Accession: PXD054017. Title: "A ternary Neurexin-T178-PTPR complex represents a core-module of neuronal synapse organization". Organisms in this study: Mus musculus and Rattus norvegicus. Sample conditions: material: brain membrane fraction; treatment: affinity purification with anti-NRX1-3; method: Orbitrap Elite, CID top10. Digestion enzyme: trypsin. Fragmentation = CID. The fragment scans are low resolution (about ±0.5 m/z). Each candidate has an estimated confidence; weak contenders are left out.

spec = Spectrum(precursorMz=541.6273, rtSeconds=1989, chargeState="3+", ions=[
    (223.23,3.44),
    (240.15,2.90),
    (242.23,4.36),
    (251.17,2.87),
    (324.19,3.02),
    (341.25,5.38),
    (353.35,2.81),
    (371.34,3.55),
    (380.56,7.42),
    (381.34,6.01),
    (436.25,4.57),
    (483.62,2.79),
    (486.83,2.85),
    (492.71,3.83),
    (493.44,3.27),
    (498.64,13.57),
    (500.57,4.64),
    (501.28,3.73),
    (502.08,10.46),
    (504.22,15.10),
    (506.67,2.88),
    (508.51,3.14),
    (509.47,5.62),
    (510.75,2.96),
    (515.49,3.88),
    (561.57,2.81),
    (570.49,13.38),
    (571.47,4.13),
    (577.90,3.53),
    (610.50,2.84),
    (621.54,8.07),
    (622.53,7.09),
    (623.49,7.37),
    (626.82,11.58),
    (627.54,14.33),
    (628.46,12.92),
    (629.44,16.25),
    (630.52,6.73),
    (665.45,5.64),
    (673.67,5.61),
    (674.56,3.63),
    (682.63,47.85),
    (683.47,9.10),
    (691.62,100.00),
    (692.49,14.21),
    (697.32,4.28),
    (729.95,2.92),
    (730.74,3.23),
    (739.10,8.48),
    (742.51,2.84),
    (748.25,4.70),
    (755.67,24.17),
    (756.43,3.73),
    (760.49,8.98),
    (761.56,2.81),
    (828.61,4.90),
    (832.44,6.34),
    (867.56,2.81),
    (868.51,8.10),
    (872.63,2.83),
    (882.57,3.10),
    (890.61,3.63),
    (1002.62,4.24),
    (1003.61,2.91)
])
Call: LKELHLEHNQFSK
Match probability: 99%
Mods: none | Molecular formula: C73H115N21O21 | Theoretical neutral mass: 1621.8576 Da | Share of listed intensity explained: 54% | Bonds covered: 9 of 12 | Stretches of unproven order: L6-E7, Q10-S12
Assigned peaks: y4 = 509.47, y5 = 623.49, y6 = 760.49, y8 = 1002.62, y8^2+ = 502.08, y9^2+ = 570.49, y10^2+ = 626.82, y11^2+ = 691.62, y12^2+ = 755.67, y12^3+ = 504.22, b2 = 242.23, b3 = 371.34, b5 = 621.54, b12^2+ = 739.10, y6-H2O = 742.51, y11-H2O^2+ = 682.63, b3-H2O = 353.35, y6 M+1 = 761.56, y8 M+1 = 1003.61